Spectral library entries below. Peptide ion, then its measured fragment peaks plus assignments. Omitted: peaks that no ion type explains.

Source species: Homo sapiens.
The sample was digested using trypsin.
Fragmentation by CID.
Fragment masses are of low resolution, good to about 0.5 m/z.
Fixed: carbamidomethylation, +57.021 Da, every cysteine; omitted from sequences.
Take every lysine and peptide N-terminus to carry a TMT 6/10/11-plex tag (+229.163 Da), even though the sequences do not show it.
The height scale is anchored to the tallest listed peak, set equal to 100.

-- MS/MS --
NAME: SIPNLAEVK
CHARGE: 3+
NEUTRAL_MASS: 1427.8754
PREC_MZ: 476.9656
#mass, Height, Annotation
527.50, 100.0, b8²⁺
376.34, 89.3, y1
413.18, 82.4, b6²⁺
377.70, 75.9, b5²⁺
604.41, 57.5, y3
641.38, 19.1, b4
605.40, 18.6, y3+i
754.47, 17.7, b5
430.33, 12.4, b2
825.49, 12.3, b6
675.41, 8.9, y4
954.57, 8.3, b7
755.46, 7.8, b5+i
826.52, 6.0, b6+i
642.40, 5.4, b4+i
955.66, 4.9, b7+i
431.36, 3.4, b2+i
788.43, 3.2, y5
Chance of being right: 99%

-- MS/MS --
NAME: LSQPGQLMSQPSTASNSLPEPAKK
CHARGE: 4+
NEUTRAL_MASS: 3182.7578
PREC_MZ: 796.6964
#mass, Height, Annotation
943.20, 100.0, y14²⁺
564.46, 44.3, y6²⁺
629.28, 35.0, y14³⁺
787.61, 24.0, y3-NH3
1050.85, 17.2, y16²⁺
542.87, 16.7, b8²⁺
1299.78, 14.7, b10
558.40, 14.7, b3
1084.54, 14.3, b8
840.61, 10.3, b6
1300.82, 9.8, b10+i
953.63, 9.0, b7
376.35, 8.3, y1
841.74, 6.4, b6+i
343.37, 6.3, b1
559.37, 5.0, b3+i
Chance of being right: 99%

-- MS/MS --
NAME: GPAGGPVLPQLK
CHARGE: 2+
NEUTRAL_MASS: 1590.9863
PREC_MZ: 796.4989
#mass, Height, Annotation
714.55, 100.0, y4
878.58, 70.9, b8
765.52, 40.6, b7
787.64, 30.9, precursor-H2O²⁺
376.33, 28.1, y1
715.51, 22.2, y4+i
1103.76, 19.7, b10
827.48, 18.5, y5
1023.71, 17.3, y7
879.62, 17.1, b8+i
1216.79, 16.3, b11
489.41, 14.6, y2
569.28, 13.5, b5
850.60, 13.0, a8
600.40, 12.6, y3-NH3
766.57, 11.9, b7+i
1305.85, 11.2, y11
1024.70, 8.1, y7+i
1217.81, 6.7, b11+i
828.40, 5.3, y5+i
Chance of being right: 99%

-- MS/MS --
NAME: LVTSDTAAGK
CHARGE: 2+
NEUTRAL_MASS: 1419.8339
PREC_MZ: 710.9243
#mass, Height, Annotation
676.43, 100.0, y5
745.46, 71.8, b5
979.52, 59.5, y8
1078.59, 55.8, y9
343.26, 34.3, b1
442.34, 30.3, b2
878.47, 27.6, y7
980.61, 24.3, y8+i
988.58, 24.2, b8
701.87, 20.8, precursor-H2O²⁺
1079.59, 20.5, y9+i
677.42, 20.1, y5+i
504.41, 19.5, y3
543.43, 19.3, b3
433.43, 18.0, y2
746.42, 17.2, b5+i
791.49, 17.2, y6
315.31, 15.3, a1
846.53, 14.3, b6
575.36, 12.2, y4
879.52, 11.0, y7+i
1045.65, 9.4, b9
917.47, 9.4, b7
376.33, 8.1, y1
989.68, 7.3, b8+i
630.46, 6.4, b4
414.35, 6.0, a2
899.59, 5.9, b7-H2O
434.44, 4.7, y2+i
773.44, 4.5, y6-H2O
847.51, 4.5, b6+i
961.61, 4.2, y8-H2O
792.51, 3.5, y6+i
Chance of being right: 99%

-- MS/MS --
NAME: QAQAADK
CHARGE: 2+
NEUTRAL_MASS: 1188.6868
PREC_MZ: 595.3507
#mass, Height, Annotation
376.34, 100.0, y1
814.43, 96.2, b6
832.48, 50.9, y6
815.39, 30.5, b6+i
358.28, 29.1, b1
557.31, 27.6, b3
633.39, 21.6, y4
562.36, 19.1, y3
429.35, 18.3, b2
699.43, 15.4, b5
628.38, 15.4, b4
761.45, 13.9, y5
744.41, 13.4, y5-NH3
833.47, 12.9, y6+i
586.18, 10.4, precursor-H2O²⁺
491.35, 9.9, y2
330.32, 9.6, a1
377.35, 8.8, y1+i
743.41, 6.8, y5-H2O
558.34, 5.7, b3+i
563.43, 5.5, y3+i
762.55, 4.5, y5+i
401.34, 4.2, a2
634.35, 4.0, y4+i
629.39, 3.7, b4+i
797.43, 3.7, b6-NH3
529.36, 3.7, a3
700.39, 3.1, b5+i
745.41, 3.0, y5-NH3+i
600.42, 2.5, a4
492.38, 1.9, y2+i
430.38, 1.9, b2+i
798.53, 1.2, b6-NH3+i
Chance of being right: 98%